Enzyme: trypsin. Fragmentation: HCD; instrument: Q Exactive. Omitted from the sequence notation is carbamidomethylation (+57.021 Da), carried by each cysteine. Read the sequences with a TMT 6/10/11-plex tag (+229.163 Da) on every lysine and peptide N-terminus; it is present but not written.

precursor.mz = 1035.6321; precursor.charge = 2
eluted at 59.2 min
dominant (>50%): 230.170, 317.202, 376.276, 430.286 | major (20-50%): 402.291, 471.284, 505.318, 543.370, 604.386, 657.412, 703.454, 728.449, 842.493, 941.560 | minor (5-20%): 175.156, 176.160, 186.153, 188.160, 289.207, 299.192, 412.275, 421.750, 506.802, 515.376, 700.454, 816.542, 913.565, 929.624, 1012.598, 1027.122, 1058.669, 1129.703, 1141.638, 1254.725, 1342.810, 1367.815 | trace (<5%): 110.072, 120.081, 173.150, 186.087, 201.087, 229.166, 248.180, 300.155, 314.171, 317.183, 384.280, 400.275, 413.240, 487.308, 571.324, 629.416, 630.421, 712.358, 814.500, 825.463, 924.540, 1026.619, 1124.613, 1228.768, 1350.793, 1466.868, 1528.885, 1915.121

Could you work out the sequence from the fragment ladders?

Taking the precursor at m/z 1035.6321 with its charge of 2+, we get a neutral mass of 2069.250 Da.

y ions read from the C-terminal end; the starting point is water plus a proton (19.018):
y1 376.276: +357.258 = K(+229.16)
y2 505.318: +129.042 = E
y3 604.386: +99.068 = V
y4 703.454: +99.068 = V
y5 816.542: +113.088 = L/I
y6 929.624: +113.082 = L/I
y7 1058.669: +129.045 = E
y8 1129.703: +71.034 = A
y9 1228.768: +99.065 = V
y10 1342.810: +114.042 = N
Taking the last y ion from MH+ leaves 727.45 = an unassigned stretch

b ladder as read from the N-terminus, with a proton (1.007) as the base:
b1 317.202: +316.195 = S with the terminal +229.16
b2 430.286: +113.084 = L/I
b3 543.370: +113.084 = L/I
b4 657.412: +114.042 = N
b5 728.449: +71.037 = A
b6 842.493: +114.044 = N
b7 941.560: +99.067 = V
b8 1012.598: +71.038 = A
b9 1141.638: +129.040 = E
b10 1254.725: +113.087 = L/I
b11 1367.815: +113.090 = L/I
b12 1466.868: +99.053 = V
Last b -> MH+ - H2O (whole peptide): 585.38 = an unassigned stretch

The matching peptide is SILNANVAELLVVEK; 2069.250 Da is its calculated mass. Note that the steps do not separate L from I.

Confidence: near certain, 99%
Peak annotations:
376.276  y1
505.318  y2
604.386  y3
703.454  y4
816.542  y5
929.624  y6
1058.669  y7
1129.703  y8
1228.768  y9
1342.810  y10
317.202  b1
430.286  b2
543.370  b3
657.412  b4
728.449  b5
842.493  b6
941.560  b7
1012.598  b8
1141.638  b9
1254.725  b10
1367.815  b11
1466.868  b12
487.308  y2-H2O
412.275  b2-H2O
825.463  b6-NH3
924.540  b7-NH3
1124.613  b9-NH3
1350.793  b11-NH3
289.207  a1
402.291  a2
515.376  a3
629.416  a4
700.454  a5
814.500  a6
913.565  a7
1026.619  parent-H2O^2+
1027.122  parent-NH3^2+
186.087  int NA
201.087  int AE
300.155  int VAE
314.171  int AEL
413.240  int VAEL
230.170  cleaved tag